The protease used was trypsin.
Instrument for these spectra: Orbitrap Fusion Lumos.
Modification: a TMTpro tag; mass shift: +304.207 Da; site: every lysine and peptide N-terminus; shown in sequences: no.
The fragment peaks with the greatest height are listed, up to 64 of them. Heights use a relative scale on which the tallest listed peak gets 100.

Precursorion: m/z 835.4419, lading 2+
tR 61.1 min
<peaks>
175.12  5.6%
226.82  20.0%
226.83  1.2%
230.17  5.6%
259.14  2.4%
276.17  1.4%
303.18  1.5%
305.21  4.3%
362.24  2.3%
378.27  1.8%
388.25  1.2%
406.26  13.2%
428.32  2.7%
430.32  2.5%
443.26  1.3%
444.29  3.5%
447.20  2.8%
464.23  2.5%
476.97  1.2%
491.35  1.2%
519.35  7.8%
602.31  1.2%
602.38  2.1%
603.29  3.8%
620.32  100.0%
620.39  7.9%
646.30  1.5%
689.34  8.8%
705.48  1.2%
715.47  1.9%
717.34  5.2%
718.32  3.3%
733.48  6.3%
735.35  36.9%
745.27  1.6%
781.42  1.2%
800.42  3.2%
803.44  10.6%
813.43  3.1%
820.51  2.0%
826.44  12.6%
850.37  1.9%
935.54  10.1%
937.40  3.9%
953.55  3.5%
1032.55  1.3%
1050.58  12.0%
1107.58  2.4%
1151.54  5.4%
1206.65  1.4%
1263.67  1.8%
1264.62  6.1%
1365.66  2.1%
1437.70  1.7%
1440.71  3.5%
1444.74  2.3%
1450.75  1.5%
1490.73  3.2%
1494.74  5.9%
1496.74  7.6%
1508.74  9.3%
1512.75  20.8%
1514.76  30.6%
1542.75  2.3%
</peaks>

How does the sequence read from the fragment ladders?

The 2+ precursor at m/z 835.4419 corresponds to a neutral mass of 1668.869 Da.

In the y series, reading runs from the C-terminus and begins at water plus a proton (19.018):
y1 175.12: +156.10 = R
y2 276.17: +101.05 = T
y4 464.23: +188.06 = a gap that may be G + M, or S + T (this step gives no order)
y? 620.32: +156.09 = a gap that may be R, or G + V (this step gives no order)
y? 735.35: +115.03 = maybe D
y? 850.37: +115.02 = D
y? 937.40: +87.03 = S
y? 1151.54: +214.14 = a gap that may be L/I + T (this step gives no order)
y? 1264.62: +113.08 = L/I
Between the last y ion and the whole peptide (MH+): 405.26 = T with the terminal +304.21

b series, N-terminal residue first, counted from a proton (1.007):
b1 406.26: +405.25 = T with the terminal +304.21
b2 519.35: +113.09 = L/I
b3 620.39: +101.04 = T
b4 733.48: +113.09 = L/I
b5 820.51: +87.03 = S
b6 935.54: +115.03 = D
b8 1107.58: +172.04 = a gap that may be D + G (this step gives no order)
b9 1206.65: +99.07 = V
b10 1263.67: +57.02 = G
What remains between the final b ion and the whole peptide (MH+, less water)? 388.20 = an open gap

Across the two ladders, b 1107.58 to the complement of y 620.32: 57.02 = G
Across the two ladders, b 1263.67 to the complement of y 276.17: 131.04 = M

Combined: TLTLSD<115.03>GVGMTR. These steps give only the mass of each gap. L stands for leucine or isoleucine, which have the same mass.

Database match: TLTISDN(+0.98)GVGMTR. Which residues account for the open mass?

- N(+0.98): calculated 115.027, observed 115.03
The whole peptide comes to 1668.868 Da, against 1668.869 measured.

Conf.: confident
Peak labels:
- y1+, 175.12
- y2-NH3+, 259.14
- y2+, 276.17
- cleaved tag, 305.21
- a1+, 378.27
- b1+, 406.26
- y4-NH3+, 447.20
- y4+, 464.23
- a2+, 491.35
- b2+, 519.35
- y6-H2O+, 602.31
- b3-H2O+, 602.38
- y6-NH3+, 603.29
- y6+, 620.32
- b3+, 620.39
- a4+, 705.48
- b4-H2O+, 715.47
- y7-H2O+, 717.34
- y7-NH3+, 718.32
- b4+, 733.48
- y7+, 735.35
- b5+, 820.51
- precursor-H2O++, 826.44
- y8+, 850.37
- b6+, 935.54
- y9+, 937.40
- b7-H2O+, 1032.55
- b8+, 1107.58
- y11+, 1151.54
- b9+, 1206.65
- b10+, 1263.67
- y12+, 1264.62